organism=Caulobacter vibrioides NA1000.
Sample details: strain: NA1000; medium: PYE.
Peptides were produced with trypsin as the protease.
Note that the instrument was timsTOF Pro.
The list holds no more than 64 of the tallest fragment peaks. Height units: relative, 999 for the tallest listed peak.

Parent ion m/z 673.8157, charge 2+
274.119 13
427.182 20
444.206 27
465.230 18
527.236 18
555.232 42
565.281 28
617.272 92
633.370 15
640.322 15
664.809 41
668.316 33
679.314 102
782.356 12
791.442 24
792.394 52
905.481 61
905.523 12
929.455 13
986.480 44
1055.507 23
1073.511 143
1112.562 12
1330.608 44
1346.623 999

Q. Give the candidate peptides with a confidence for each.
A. IC[Carbamidomethyl]SGHLNFQDR
Probability correct: 0.99
Other contenders: n/a

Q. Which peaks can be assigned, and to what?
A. 565.281: y4, 679.314: y5, 792.394: y6, 929.455: y7, 465.230: y7 2+, 986.480: y8, 1073.511: y9, 617.272: y10 2+, 274.119: b2, 555.232: b5, 668.316: b6, 782.356: b7, 1055.507: y9-H2O, 527.236: a5, 640.322: a6, 664.809: parent-H2O 2+, 1346.623: parent

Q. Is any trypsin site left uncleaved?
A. There are none.

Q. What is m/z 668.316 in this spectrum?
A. What appears at m/z 668.316 is b6, namely the first 6 residues (ICSGHL), charge 1+.

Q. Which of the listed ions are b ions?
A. b2, b5, b6 and b7.